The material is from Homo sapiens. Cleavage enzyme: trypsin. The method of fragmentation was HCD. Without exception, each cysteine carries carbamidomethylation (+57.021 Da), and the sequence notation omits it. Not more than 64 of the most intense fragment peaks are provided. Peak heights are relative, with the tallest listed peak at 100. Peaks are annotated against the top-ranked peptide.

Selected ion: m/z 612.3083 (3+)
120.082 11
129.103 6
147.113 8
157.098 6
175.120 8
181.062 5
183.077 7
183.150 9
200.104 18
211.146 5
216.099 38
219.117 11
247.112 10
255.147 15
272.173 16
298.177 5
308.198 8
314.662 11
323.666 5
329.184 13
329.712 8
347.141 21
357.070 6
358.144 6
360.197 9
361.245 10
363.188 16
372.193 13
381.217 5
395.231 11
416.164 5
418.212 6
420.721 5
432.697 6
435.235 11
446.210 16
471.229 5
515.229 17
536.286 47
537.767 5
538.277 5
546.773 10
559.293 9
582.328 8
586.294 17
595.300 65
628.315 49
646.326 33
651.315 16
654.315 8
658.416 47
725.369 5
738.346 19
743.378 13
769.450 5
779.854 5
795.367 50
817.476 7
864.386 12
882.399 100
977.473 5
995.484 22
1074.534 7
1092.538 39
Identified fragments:
mz,ion
175.120,y1 +R
272.173,y2 +P
435.235,y3 +Y
536.286,y4 +T
651.315,y5 +D
738.346,y6 +S
795.367,y7 +G
882.399,y8 +S
995.484,y9 +L
1092.538,y10 +P
546.773,y10(2+)
595.300,y11(2+) +P
200.104,b2 +AQ
347.141,b3 +M[Oxidation]
446.210,b4 +V
559.293,b5 +L
646.326,b6 +S
743.378,b7 +P
255.147,y2-17
418.212,y3-17
864.386,y8-18
432.697,y8-18(2+)
977.473,y9-18
1074.534,y10-18
537.767,y10-18(2+)
586.294,y11-18(2+)
183.077,b2-17
582.328,b6-64
628.315,b6-18
725.369,b7-18
183.150,internal PL-28
211.146,internal PL
219.117,internal M[Oxidation]V-28
247.112,internal M[Oxidation]V
298.177,internal LSP
308.198,internal PPL
360.197,internal M[Oxidation]VL
395.231,internal LSPP
Suggested sequence: AQM[Oxidation]VLSPPLSGSDTYPR [99%]
Calculated monoisotopic mass: 1833.8931 Da
Precursor error: +5.4 ppm
Explained intensity: 72%
Cleavages seen: 15 of 16
Taxon: Homo sapiens
Order not fixed by the main ion series: A1-Q2